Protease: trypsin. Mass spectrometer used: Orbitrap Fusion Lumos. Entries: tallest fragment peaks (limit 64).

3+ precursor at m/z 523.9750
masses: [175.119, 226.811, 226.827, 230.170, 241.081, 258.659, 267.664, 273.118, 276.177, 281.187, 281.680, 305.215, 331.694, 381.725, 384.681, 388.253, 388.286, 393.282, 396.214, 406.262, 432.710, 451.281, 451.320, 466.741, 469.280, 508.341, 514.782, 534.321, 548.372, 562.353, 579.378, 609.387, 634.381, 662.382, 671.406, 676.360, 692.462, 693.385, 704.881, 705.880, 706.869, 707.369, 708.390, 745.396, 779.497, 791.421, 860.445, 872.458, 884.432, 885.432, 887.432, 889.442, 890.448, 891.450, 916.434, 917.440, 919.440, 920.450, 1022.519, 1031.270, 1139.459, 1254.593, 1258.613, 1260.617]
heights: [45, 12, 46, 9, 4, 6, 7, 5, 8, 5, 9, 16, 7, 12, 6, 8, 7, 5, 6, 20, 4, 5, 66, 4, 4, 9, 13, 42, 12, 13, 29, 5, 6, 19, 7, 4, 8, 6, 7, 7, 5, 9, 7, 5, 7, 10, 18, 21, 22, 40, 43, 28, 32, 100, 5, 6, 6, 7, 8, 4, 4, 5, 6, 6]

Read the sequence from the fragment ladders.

Neutral precursor mass: 1568.903 Da, from m/z 523.9750 at charge 3+.

y ions in order from the C-terminus, measured from water plus a proton (19.018):
y1 451.320: +432.302 = K(+304.21)
y2 579.378: +128.058 = Q
y3 692.462: +113.084 = L/I
y4 779.497: +87.035 = S
End of the y ladder to MH+: 790.41 = unidentified residues

The b ions, taken from the N-terminus, build up from a proton (1.007):
b1 406.262: +405.255 = T with the terminal +304.21
b2 534.321: +128.059 = Q
b3 662.382: +128.061 = Q
b4 791.421: +129.039 = E

The match is the peptide (+304.21)-TQQESLQK(+304.21). Its calculated mass is 1568.902 Da. Caveat: nothing in these steps tells L from I.

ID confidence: firm, 99%
Annotated peaks: 451.32 [y1] | 534.32 [b2] | 579.38 [y2] | 406.26 [b1] | 662.38 [b3] | 860.45 [b5-H2O] | 305.22 [intact tag] | 562.35 [y2-NH3] | 791.42 [b4] | 281.68 [y2-NH3++] | 692.46 [y3] | 779.50 [y4] | 634.38 [a3]